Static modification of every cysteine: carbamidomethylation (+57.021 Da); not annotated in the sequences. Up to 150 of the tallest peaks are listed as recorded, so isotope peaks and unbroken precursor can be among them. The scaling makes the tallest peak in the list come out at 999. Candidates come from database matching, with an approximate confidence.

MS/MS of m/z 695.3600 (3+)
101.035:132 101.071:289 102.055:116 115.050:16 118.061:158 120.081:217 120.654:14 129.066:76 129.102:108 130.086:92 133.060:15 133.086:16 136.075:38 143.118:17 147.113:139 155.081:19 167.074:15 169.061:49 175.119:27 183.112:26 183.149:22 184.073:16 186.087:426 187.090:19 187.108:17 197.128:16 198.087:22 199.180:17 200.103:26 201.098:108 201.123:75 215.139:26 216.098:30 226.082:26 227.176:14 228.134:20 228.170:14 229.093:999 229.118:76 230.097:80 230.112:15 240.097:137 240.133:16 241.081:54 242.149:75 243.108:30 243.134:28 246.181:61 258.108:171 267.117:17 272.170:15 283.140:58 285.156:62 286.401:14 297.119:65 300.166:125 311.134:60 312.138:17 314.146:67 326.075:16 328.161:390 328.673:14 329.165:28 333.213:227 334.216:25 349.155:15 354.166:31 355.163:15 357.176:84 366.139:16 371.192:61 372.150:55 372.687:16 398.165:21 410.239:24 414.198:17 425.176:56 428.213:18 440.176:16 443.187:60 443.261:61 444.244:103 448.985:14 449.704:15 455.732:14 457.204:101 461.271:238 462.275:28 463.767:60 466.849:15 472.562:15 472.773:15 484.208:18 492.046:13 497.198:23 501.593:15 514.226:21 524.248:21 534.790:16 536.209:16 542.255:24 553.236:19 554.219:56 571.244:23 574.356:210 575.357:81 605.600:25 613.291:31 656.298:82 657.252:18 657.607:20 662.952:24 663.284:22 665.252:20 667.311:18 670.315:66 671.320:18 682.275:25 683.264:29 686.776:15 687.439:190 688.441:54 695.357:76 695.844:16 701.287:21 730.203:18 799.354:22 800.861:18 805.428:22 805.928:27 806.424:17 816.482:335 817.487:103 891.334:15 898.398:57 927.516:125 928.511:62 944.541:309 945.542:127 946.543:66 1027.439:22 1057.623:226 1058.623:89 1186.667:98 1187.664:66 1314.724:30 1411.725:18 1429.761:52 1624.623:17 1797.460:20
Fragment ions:
147.113,y(1)
246.181,y(2)
333.213,y(3)
461.271,y(4)
574.356,y(5)
687.439,y(6)
816.482,y(7)
944.541,y(8)
472.773,y(8)++
1057.623,y(9)
1186.667,y(10)
1314.724,y(11)
101.035,b(1)
229.093,b(2)
328.161,b(3)
457.204,b(4)
656.298,b(6)
898.398,b(8)
1027.439,b(9)
129.102,y(1)-H2O
130.086,y(1)-NH3
228.170,y(2)-H2O
443.261,y(4)-H2O
444.244,y(4)-NH3
927.516,y(8)-NH3
463.767,y(8)-H2O++
805.428,y(14)-H2O++
805.928,y(14)-NH3++
311.134,b(3)-NH3
440.176,b(4)-NH3
201.098,a(2)
300.166,a(3)
695.357,prec+++
186.087,internal AN
187.108,internal SV
198.087,internal QS-H2O
199.180,internal LI-CO
200.103,internal QA
201.123,internal VE-CO
215.139,internal EL-CO
216.098,internal QS
227.176,internal LI
228.134,internal QV
229.118,internal VE
230.112,internal EQ-CO
240.097,internal EQ-H2O
242.149,internal LQ
243.108,internal NQ
243.134,internal EL
258.108,internal EQ
314.146,internal QAN
357.176,internal QVE
371.192,internal QEL
372.150,internal NQE
428.213,internal VEQA
443.187,internal EQAN
101.071,immonium Q
102.055,immonium E
187.090,internal AN M+1
230.097,b(2) M+1
312.138,b(3)-NH3 M+1
329.165,b(3) M+1
334.216,y(3) M+1
462.275,y(4) M+1
575.357,y(5) M+1
688.441,y(6) M+1
806.424,y(14)-NH3++ M+1
817.487,y(7) M+1
928.511,y(8)-NH3 M+1
945.542,y(8) M+1
946.543,y(8) M+2
1058.623,y(9) M+1
1187.664,y(10) M+1
Peptide call: (+43.01)-GQVEQANQELQELIQSVK (prob. 0.99)
Modified residues: carbamylation on the N-terminus
Calculated mass: 2083.0546 Da
Error: +1.7 ppm
Share of listed intensity explained: 78%
Species: Homo sapiens
Neutral mass: 2083.058 Da
Order not shown by the fragments: Q5-A6

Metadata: The sample material stems from Homo sapiens. Metastatic castration resistant prostate cancer tissues obtained at rapid autopsy were profiled by phosphoproteomics and integrated with mutational and transcriptomic data to infer activated kinases and signaling networks per patient. Patient pathway profiles were compared with prostate cancer cell lines such as 22Rv1. The digesting enzyme was trypsin. Peptide fragmentation: HCD.